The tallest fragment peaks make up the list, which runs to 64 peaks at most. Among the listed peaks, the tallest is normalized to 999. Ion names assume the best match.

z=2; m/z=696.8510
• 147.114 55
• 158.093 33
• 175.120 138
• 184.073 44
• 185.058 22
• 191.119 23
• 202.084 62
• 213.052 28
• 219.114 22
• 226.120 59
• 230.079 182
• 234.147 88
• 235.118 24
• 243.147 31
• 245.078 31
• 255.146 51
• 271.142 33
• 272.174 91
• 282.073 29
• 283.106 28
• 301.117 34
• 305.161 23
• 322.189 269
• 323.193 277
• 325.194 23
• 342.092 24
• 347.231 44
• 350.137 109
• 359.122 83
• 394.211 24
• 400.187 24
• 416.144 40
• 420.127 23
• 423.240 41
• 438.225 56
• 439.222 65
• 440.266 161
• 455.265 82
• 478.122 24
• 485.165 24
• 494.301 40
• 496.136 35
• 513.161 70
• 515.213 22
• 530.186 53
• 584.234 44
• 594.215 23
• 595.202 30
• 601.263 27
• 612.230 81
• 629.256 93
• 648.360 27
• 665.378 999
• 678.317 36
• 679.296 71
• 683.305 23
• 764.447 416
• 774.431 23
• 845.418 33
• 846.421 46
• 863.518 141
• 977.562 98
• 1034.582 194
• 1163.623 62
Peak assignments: 175.120 (y(1)+ +R), 272.174 (y(2)+ +P), 440.266 (y(4)+ +PA), 665.378 (y(6)+ +PQ), 764.447 (y(7)+ +V), 863.518 (y(8)+ +V), 977.562 (y(9)+ +N), 1034.582 (y(10)+ +G), 1163.623 (y(11)+ +E), 230.079 (b(2)+ +ND), 359.122 (b(3)+ +E), 416.144 (b(4)+ +G), 530.186 (b(5)+ +N), 629.256 (b(6)+ +V), 158.093 (y(1)-NH3+), 255.146 (y(2)-NH3+), 423.240 (y(4)-NH3+), 213.052 (b(2)-NH3+), 342.092 (b(3)-NH3+), 513.161 (b(5)-NH3+), 612.230 (b(6)-NH3+), 202.084 (a(2)+), 601.263 (a(6)+), 226.120 (int PQ), 245.078 (int DE), 271.142 (int GNV), 283.106 (int EGN-H2O), 301.117 (int EGN), 394.211 (int PQPA), 400.187 (int EGNV)
Sequence: NDEGNVVPQPAPR
Probability correct: 99%
PTMs: none
Chemical formula: C58H93N19O21
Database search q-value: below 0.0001
Species: Bombyx mori
Order not fixed by the main ion series: N1-D2, P8-Q9, P10-A11

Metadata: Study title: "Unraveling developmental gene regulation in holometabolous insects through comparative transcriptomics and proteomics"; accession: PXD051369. Sample from Bombyx mori. Sample conditions: material: whole animal; time: egg, freshly laid (white); stage: egg. Proteolysis: trypsin. Instrument = Orbitrap Exploris 480; fragmentation = HCD.